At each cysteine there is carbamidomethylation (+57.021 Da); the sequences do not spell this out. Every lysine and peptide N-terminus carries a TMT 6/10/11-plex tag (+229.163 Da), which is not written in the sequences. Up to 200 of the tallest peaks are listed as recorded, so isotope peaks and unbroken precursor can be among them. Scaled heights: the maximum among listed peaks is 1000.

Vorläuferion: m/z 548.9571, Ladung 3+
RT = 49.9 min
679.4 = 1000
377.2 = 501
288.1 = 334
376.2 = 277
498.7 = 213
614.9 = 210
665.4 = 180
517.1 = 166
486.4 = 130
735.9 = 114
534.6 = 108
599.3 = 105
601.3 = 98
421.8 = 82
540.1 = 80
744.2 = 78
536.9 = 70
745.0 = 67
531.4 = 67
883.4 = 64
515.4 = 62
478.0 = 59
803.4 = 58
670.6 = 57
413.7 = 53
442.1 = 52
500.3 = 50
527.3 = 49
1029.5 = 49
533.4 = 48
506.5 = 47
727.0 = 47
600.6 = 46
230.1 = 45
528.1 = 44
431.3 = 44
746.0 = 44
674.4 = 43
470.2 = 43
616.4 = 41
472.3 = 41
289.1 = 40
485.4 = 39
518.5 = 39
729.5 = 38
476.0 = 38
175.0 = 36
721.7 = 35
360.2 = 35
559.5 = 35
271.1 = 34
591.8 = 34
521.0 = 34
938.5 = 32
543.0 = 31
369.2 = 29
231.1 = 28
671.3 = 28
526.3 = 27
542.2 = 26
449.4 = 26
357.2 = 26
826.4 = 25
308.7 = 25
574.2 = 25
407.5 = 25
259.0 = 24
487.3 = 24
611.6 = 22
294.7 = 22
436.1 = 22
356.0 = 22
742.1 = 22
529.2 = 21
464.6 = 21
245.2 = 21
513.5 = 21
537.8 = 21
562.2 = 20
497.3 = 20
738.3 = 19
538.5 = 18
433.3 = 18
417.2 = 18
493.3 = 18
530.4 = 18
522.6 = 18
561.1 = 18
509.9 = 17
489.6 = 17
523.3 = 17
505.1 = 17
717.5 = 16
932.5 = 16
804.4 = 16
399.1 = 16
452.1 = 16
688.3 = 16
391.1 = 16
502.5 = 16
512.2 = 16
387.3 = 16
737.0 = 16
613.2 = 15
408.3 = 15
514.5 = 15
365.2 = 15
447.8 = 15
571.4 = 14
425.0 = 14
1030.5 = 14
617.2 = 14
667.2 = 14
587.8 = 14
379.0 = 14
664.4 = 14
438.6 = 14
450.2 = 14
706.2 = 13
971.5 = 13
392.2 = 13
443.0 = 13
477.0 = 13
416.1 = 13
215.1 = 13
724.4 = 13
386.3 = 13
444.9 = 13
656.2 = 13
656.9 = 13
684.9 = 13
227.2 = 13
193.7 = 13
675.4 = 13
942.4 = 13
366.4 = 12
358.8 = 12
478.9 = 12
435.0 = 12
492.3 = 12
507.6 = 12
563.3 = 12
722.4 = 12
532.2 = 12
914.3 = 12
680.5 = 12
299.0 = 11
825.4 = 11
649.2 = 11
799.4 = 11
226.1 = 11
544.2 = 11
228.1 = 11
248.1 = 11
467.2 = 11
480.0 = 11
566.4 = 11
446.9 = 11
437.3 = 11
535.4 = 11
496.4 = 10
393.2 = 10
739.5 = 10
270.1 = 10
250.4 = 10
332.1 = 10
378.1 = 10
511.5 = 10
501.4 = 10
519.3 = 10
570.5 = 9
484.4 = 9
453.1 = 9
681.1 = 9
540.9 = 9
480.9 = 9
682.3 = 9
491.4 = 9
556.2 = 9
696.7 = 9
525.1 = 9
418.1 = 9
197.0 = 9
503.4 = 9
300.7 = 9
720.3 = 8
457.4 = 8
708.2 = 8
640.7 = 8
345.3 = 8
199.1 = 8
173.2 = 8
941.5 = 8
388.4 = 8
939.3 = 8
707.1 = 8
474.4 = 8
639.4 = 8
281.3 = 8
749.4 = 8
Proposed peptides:
1. RMVPEEEQELR - 99%
Molecular formula: C66[13C]4H118N19[15N]O23S; Explained intensity: 32%; Protein: Retinaldehyde-binding protein 1 (Rlbp1, Q9Z275); Measured neutral mass: 1643.849 Da; Order not fixed by the main ion series: R1-M2, P4-E5, E7-Q8
Assigned peaks: 175.0: y(1), 288.1: y(2), 674.4: y(5), 803.4: y(6), 1029.5: y(8), 517.1: b(2), 616.4: b(3), 421.8: b(5)^2, 486.4: b(6)^2, 614.9: b(8)^2, 679.4: b(9)^2, 735.9: b(10)^2, 599.3: b(3)-NH3, 617.2: b(3) M+1, 675.4: y(5) M+1, 804.4: y(6) M+1, 1030.5: y(8) M+1

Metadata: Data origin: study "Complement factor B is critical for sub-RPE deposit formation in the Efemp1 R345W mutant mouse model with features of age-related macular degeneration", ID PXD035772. Species sampled: Mus musculus. The digestion used trypsin. These are CID spectra acquired on Orbitrap Fusion Lumos. Low-resolution MS/MS; allow 0.5 m/z on fragment masses.